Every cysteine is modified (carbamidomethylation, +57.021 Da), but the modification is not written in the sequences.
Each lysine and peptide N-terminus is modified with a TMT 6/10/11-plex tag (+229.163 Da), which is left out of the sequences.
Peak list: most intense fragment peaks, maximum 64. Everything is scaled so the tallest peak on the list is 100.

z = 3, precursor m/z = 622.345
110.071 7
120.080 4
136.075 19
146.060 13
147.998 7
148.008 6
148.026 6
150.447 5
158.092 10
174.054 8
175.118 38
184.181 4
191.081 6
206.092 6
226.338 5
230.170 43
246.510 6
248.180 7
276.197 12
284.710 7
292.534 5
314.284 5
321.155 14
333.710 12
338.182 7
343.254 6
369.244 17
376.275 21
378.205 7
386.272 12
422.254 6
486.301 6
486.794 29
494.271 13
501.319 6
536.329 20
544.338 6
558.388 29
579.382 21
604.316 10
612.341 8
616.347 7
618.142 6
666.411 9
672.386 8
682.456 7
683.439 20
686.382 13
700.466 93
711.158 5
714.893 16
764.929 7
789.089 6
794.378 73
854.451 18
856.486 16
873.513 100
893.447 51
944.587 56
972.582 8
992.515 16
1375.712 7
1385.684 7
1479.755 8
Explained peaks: 136.075 is imm Y; 158.092 is y1-NH3; 175.118 is y1; 230.170 is tag ion; 321.155 is y2-NH3; 333.710 is b4-NH3^2; 338.182 is y2; 386.272 is b1; 486.794 is b6^2; 494.271 is y4; 536.329 is b7^2; 579.382 is b3-NH3; 616.347 is prec-H2O^3; 666.411 is b4-NH3; 683.439 is b4; 686.382 is b10^2; 714.893 is b11^2; 794.378 is y7; 856.486 is b5-NH3; 873.513 is b5; 893.447 is y8; 944.587 is a6; 972.582 is b6; 992.515 is y9; 1479.755 is y13
Top hit: RPLSW(kyn)VVGDQGVYR
Match probability: 0.90
Modifications: oxidation to kynurenine on W5 | Calculated mass: 1864.0158 Da | Intensity explained: 61% | Bonds covered: 9 of 13 | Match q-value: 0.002 | Measured neutral mass: 1864.013 Da

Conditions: Cleavage enzyme: trypsin. Spectra were acquired on Orbitrap Fusion Lumos.